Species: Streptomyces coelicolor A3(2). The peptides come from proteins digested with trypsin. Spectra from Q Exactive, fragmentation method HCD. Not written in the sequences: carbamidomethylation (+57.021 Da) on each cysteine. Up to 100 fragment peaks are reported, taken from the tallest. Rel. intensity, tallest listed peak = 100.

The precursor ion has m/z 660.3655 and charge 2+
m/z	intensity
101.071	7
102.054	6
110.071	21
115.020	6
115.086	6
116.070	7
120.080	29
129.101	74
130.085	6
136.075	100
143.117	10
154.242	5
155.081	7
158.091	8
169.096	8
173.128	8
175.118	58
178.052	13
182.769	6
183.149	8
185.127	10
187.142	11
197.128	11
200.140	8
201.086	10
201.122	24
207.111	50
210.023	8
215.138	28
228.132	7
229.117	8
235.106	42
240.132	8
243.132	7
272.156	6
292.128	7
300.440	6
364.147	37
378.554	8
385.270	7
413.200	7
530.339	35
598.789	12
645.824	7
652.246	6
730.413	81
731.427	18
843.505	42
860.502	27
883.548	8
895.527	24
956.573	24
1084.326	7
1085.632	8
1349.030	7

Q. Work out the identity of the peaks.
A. {"y1 +R": 175.118, "y5": 530.339, "y7 +AE": 730.413, "y8 +L": 843.505, "y9 +L": 956.573, "y10 +E": 1085.632, "b2 +YA": 235.106, "b3 +E": 364.147, "y1-NH3": 158.091, "a2": 207.111, "LA internal": 185.127, "AE internal": 201.086, "EL-CO internal": 215.138, "AGV internal": 228.132, "EL internal": 243.132, "imm(E)": 102.054, "imm(Y)": 136.075}

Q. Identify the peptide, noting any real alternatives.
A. YAELLAEAGVKR - confident, 99%

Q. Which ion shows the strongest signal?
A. m/z 136.075 represents imm(Y), namely the immonium ion of tyrosine.

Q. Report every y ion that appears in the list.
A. y1, y5, y7, y8, y9 and y10.

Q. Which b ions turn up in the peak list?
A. b2 and b3.